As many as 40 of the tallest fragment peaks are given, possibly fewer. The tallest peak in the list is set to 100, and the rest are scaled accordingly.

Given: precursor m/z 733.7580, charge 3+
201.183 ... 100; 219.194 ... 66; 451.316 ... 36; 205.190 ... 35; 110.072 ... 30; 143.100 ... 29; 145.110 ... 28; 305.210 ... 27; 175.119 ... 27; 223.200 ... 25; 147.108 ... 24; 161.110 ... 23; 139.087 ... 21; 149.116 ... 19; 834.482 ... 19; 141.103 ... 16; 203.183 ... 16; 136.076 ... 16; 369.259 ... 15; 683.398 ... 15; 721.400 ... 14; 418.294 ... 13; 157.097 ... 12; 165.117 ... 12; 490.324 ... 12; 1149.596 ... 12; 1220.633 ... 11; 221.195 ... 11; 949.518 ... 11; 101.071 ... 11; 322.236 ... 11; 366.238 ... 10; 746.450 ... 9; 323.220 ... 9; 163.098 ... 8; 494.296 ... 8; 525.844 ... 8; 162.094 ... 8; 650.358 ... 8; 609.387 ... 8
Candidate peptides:
#1 (itraq8)-K(itraq8)LEAAEDIAFQLSR (very strong)
Error: +0.1 ppm | Cleavages seen: 8 of 13 | From protein: Prohibitin (A0A3Q1FWQ2) | Location: 239-252 | Taxon: Acanthochromis polyacanthus
Peak annotations: 101.071 is imm(Q), 175.119 is y1, 369.259 is b1^2+, 490.324 is b3^2+, 525.844 is b4^2+, 650.358 is y5, 683.398 is b7^2+, 721.400 is y6, 834.482 is y7, 949.518 is y8, 1149.596 is y10, 1220.633 is y11

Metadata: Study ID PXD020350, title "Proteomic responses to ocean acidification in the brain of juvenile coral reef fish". organism=Acanthochromis polyacanthus. Proteolysis: trypsin. Source instrument: Q Exactive HF.